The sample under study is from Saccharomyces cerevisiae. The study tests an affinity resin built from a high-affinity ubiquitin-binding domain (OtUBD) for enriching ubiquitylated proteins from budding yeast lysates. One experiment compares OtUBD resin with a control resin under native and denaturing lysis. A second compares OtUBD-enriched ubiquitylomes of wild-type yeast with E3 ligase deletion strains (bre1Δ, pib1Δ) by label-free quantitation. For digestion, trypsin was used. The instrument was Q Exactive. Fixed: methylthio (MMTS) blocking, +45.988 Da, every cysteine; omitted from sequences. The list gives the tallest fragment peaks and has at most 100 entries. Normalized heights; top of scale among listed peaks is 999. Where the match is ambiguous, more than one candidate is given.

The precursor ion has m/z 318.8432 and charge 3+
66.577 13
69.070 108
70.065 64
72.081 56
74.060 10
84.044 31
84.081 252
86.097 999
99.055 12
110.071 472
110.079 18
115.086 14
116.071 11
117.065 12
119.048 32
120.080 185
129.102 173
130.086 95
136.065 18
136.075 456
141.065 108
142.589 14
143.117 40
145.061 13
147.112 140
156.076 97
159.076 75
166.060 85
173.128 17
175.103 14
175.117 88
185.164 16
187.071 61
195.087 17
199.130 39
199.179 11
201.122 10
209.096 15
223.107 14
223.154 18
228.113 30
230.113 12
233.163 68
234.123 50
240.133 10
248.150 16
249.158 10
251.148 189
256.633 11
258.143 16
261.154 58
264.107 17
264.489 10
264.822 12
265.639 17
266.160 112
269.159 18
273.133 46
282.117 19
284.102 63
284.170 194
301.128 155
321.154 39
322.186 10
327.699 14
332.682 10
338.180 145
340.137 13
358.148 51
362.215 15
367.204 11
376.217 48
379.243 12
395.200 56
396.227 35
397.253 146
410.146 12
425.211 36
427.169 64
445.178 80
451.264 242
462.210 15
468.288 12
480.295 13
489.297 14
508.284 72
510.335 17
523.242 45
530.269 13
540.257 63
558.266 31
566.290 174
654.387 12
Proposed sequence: YHGSILHK [confident]
Formula: C44H67N13O11 | Calculated monoisotopic mass: 953.5083 Da | Mass error: -0.6 ppm | Residues the ladder does not order: none
Identified fragments: y1 at 147.112 | y1(2+) at 74.060 | y2 at 284.170 | y2(2+) at 142.589 | y3 at 397.253 | y3(2+) at 199.130 | y4 at 510.335 | y6 at 654.387 | y6(2+) at 327.699 | y7(2+) at 396.227 | y7(3+) at 264.489 | b2 at 301.128 | b3 at 358.148 | b4 at 445.178 | b5 at 558.266 | y1-H2O at 129.102 | y1-NH3 at 130.086 | y2-H2O at 266.160 | y3-H2O at 379.243 | b3-H2O at 340.137 | b4-H2O at 427.169 | b5-H2O at 540.257 | a2 at 273.133 | a5 at 530.269 | GS-CO internal at 117.065 | GS internal at 145.061 | SI-CO internal at 173.128 | HG internal at 195.087 | SI internal at 201.122 | LH-CO internal at 223.154 | GSI-H2O internal at 240.133 | LH internal at 251.148 | GSI internal at 258.143 | HGS-H2O internal at 264.107 | HGS internal at 282.117 | HGSI internal at 395.200 | SILH internal at 451.264 | K-NH3 immonium at 84.081 | L/I immonium at 86.097 | H immonium at 110.071 | Y immonium at 136.075